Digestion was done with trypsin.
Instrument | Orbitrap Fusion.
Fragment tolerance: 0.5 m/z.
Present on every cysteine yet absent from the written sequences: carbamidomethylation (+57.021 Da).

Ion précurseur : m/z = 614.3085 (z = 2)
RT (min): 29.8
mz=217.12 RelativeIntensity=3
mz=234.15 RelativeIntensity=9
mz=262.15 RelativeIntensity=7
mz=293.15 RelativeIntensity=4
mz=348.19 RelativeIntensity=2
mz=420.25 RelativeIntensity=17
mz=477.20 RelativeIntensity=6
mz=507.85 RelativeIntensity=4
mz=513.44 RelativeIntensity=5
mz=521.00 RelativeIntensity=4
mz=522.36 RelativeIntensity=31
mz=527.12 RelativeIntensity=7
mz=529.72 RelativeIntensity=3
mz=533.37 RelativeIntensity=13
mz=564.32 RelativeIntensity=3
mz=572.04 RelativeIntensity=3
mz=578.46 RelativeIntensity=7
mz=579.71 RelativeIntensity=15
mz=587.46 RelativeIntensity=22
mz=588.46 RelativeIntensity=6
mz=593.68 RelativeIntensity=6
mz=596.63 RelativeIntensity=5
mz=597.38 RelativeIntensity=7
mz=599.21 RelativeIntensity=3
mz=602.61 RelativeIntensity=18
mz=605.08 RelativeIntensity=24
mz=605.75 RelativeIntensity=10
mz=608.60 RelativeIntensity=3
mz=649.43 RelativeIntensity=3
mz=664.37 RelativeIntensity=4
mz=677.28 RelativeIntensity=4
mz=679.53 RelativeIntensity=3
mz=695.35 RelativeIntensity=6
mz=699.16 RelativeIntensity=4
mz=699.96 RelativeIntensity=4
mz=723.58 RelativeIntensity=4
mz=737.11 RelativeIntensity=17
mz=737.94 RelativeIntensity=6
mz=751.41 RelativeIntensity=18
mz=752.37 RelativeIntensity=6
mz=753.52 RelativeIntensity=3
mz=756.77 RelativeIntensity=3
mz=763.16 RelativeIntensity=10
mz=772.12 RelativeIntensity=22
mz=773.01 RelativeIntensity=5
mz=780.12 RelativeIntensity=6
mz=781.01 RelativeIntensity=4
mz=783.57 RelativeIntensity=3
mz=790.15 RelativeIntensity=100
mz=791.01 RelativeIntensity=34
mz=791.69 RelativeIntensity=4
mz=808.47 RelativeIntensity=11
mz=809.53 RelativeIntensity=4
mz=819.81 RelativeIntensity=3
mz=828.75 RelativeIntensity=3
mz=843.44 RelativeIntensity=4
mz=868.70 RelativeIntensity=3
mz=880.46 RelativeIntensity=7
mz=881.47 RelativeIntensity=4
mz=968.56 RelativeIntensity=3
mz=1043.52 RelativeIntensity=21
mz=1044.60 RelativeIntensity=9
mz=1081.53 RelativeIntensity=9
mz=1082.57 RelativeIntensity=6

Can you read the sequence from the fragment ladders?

Precursor m/z = 614.3085, charge = 2+, neutral mass = 1226.602 Da.

y ladder, starting at 19.018 for water plus a proton, read from the C-terminus:
y? 420.25: +401.23 = residues not identified by this step
y? 533.37: +113.12 = L/I
y? 664.37: +131.00 = M
y? 751.41: +87.04 = S
y? 880.46: +129.05 = E
y? 1043.52: +163.06 = Y
From the last y ion to the intact peptide (MH+): 184.09 = a gap, perhaps A + L/I, or P + S

b series, N-terminal end first, starting from the mass of a proton (1.007):
b? 348.19: +347.18 = residues not identified by this step
b? 477.20: +129.01 = E
b? 564.32: +87.12 = S
b? 695.35: +131.03 = M
b? 808.47: +113.12 = L/I
b? 968.56: +160.09 = C(+57.02)
b? 1081.53: +112.97 = L/I
Interval from the last b ion to the full peptide (MH+ less H2O): 128.07 = K/Q

Result: [184.09]YESMLCL(K/Q), incomplete where a mass is shown. L is written for L/I.

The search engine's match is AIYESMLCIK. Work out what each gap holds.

The gap of 184.09 is AI, calculated 184.121.
Peptide mass: 1226.604 Da (calculated).

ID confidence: confident
Peak labels: y8++ at 522.36, y8 at 1043.52, y6 at 751.41, y3 at 420.25, y4 at 533.37, b7 at 808.47, b9 at 1081.53, y8 M+1 at 1044.60, y7 at 880.46, b6 at 695.35, b4 at 477.20, b9 M+1 at 1082.57, y6 M+1 at 752.37, b7 M+1 at 809.53, y5 at 664.37, y7 M+1 at 881.47, b6-H2O at 677.28, b8 at 968.56, b5 at 564.32, b3 at 348.19